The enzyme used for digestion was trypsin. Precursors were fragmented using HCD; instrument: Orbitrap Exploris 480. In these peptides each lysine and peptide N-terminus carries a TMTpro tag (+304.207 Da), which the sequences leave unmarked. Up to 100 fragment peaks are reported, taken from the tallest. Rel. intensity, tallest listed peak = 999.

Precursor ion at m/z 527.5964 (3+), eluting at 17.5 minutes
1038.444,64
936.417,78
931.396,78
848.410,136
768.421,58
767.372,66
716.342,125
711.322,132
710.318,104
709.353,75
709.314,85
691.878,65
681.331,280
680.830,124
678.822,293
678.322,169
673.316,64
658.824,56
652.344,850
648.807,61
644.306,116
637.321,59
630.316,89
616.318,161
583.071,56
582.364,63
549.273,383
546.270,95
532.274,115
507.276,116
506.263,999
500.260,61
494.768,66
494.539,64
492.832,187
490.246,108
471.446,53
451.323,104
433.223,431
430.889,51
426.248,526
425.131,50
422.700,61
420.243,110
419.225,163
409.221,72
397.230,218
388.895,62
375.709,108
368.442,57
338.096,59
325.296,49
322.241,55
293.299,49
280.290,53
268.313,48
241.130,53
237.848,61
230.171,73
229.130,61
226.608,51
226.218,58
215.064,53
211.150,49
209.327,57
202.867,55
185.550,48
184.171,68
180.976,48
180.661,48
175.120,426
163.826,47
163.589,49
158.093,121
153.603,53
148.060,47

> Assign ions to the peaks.
175.12 (y_1) | 490.25 (y_4) | 716.34 (y_6) | 420.24 (b_1) | 507.28 (b_2) | 375.71 (b_4++) | 433.22 (b_5++) | 546.27 (b_7++) | 630.32 (b_9++) | 158.09 (y_1-NH3) | 426.25 (y_4-CH4SO) | 652.34 (y_6-CH4SO) | 767.37 (y_7-CH4SO) | 848.41 (b_5-NH3) | 506.26 (precursor-CH4SO+++)

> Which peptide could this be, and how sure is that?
{"DSSRDPEPAM[Oxidation]R": "99%"}